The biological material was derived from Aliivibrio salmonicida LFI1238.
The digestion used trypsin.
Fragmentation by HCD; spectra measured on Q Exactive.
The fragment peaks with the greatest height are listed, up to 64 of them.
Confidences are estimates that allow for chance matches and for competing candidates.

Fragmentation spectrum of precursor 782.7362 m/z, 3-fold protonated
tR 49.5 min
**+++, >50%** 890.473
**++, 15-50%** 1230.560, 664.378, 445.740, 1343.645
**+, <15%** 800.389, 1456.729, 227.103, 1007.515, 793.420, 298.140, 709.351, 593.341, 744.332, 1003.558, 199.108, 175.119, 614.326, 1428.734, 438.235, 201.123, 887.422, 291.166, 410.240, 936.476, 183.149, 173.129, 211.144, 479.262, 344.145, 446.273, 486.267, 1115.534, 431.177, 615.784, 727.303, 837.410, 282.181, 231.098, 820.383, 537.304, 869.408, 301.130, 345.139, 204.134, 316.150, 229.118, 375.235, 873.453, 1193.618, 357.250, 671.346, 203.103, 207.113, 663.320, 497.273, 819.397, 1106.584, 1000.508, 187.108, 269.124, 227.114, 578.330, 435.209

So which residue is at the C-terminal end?
Arginine [R].

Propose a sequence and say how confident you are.
SRLEQGESLDDLLPEAFATVR
Match probability: 0.99
Next best: none

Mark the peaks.
173.13 -> internal SL-CO | 175.12 -> y1 | 183.15 -> internal LP-CO | 199.11 -> internal PE-CO | 201.12 -> internal SL | 211.14 -> internal LP | 227.10 -> internal PE | 227.11 -> b2-NH3 | 229.12 -> internal LD | 298.14 -> internal PEA | 316.15 -> internal SLD | 344.15 -> internal LDD | 375.24 -> y3 | 431.18 -> internal SLDD | 435.21 -> b8-H2O²⁺ | 445.74 -> y8²⁺ | 446.27 -> y4 | 486.27 -> b4 | 593.34 -> y5 | 614.33 -> b5 | 615.78 -> b11²⁺ | 663.32 -> b12-H2O²⁺ | 664.38 -> y6 | 671.35 -> b6 | 793.42 -> y7 | 800.39 -> b7 | 869.41 -> b8-H2O | 873.45 -> y8-NH3 | 887.42 -> b8 | 890.47 -> y8 | 1000.51 -> b9 | 1003.56 -> y9 | 1115.53 -> b10 | 1230.56 -> b11 | 1343.65 -> b12 | 1428.73 -> a13 | 1456.73 -> b13

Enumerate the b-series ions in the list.
b4, b5, b6, b7, b8, b9, b10, b11, b12 and b13.

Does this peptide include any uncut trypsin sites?
1 missed, following R2.

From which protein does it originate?
Protein translocase subunit SecA (secA, B6ELG8), residues 52 to 72.

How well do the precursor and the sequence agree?
That is an error of +0.2 ppm, since the calculated m/z is 782.7360.